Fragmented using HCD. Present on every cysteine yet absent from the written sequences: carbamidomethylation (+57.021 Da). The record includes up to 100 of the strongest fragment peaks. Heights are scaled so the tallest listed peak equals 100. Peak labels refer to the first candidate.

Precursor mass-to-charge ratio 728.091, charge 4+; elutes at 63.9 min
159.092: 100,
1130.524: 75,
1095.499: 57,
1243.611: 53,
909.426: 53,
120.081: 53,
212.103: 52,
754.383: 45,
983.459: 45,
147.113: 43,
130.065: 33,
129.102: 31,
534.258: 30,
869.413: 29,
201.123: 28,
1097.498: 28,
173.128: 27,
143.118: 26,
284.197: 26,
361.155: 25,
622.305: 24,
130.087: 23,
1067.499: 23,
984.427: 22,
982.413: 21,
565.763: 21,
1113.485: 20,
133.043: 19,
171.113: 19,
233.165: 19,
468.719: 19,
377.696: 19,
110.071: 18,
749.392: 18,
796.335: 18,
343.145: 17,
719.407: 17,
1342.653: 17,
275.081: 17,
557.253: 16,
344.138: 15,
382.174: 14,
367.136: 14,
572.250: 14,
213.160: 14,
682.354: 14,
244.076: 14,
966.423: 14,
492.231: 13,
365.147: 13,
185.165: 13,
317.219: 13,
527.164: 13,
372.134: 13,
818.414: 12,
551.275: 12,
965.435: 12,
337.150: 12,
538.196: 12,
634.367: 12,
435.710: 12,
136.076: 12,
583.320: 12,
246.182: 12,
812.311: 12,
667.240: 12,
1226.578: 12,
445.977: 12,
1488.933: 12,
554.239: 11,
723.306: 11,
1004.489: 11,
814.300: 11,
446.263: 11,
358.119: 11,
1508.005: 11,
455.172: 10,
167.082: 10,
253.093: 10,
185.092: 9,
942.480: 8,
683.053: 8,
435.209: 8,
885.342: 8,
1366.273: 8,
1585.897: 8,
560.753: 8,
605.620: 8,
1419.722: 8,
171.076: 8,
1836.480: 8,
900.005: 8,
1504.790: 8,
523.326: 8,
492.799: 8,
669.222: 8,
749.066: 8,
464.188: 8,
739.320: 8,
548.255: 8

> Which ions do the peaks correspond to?
110.071 → imm H
120.081 → imm F
129.102 → y1-18
130.087 → y1-17
133.043 → imm C(cam)
143.118 → a2
147.113 → y1
159.092 → imm W
171.113 → b2
173.128 → internal TV-28
185.165 → internal LV-28
201.123 → internal TV
212.103 → internal PN
213.160 → internal LV
246.182 → y2
253.093 → internal HD
275.081 → internal NC
284.197 → b3
317.219 → y3
343.145 → internal CTV-18
361.155 → internal CTV
367.136 → internal NHD
372.134 → internal PNC
377.696 → y7^2
435.209 → y8^2
446.263 → y4
492.231 → y9^2
527.164 → internal NHDC
548.255 → b9^2
557.253 → y10-17^2
565.763 → y10^2
572.250 → internal PNCTV
583.320 → y5
605.620 → y16^3
622.305 → y11^2
634.367 → b6
749.392 → b7
754.383 → y7
869.413 → y8
909.426 → b8
965.435 → y9-18
966.423 → y9-17
983.459 → y9
1095.499 → b9
1113.485 → y10-17
1130.524 → y10
1226.578 → y11-17
1243.611 → y11

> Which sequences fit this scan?
LGLVNHDCWPNCTVIFNN[+0.9840]GNHEAVK
Conf.: very strong, 99%
Other contenders: none found

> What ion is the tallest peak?
m/z 159.092 corresponds to imm W, i.e. the immonium ion of tryptophan.

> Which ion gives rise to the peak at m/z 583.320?
Peak at m/z 583.320, assigned y5: the last 5 residues (HEAVK), charge 1+.